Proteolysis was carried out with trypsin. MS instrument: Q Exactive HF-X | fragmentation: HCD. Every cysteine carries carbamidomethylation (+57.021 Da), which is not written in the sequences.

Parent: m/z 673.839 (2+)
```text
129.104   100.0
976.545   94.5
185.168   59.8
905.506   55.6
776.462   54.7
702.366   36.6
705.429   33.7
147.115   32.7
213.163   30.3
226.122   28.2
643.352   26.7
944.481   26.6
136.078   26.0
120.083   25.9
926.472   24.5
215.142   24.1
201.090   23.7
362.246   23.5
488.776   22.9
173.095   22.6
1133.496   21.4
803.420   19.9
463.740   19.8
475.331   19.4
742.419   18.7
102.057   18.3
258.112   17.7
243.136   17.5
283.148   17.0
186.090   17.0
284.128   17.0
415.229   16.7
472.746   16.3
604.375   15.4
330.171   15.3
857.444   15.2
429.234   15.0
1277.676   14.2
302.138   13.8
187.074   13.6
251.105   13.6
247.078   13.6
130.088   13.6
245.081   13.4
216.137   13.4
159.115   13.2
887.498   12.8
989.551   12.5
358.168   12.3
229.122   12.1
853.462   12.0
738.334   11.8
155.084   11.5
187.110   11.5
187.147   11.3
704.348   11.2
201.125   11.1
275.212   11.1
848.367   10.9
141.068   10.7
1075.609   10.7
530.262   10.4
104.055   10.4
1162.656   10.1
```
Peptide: ATANWTPWGTNK - 90%
Modifications: none; Molecular formula: C61H87N17O18; Monoisotopic mass: 1345.6415 Da; Explained intensity: 20%; Bond coverage: 4 of 11; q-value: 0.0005; Observed mass: 1345.663 Da; Order taken from the database: A1-T2, A3-W5, P7-N11
Peaks accounted for: 129.104 y_1-H2O, 702.366 y_6, 147.115 y_1, 226.122 b_3-H2O, 173.095 b_2, 803.420 y_7, 130.088 y_1-NH3, 216.137 a_3, 155.084 b_2-H2O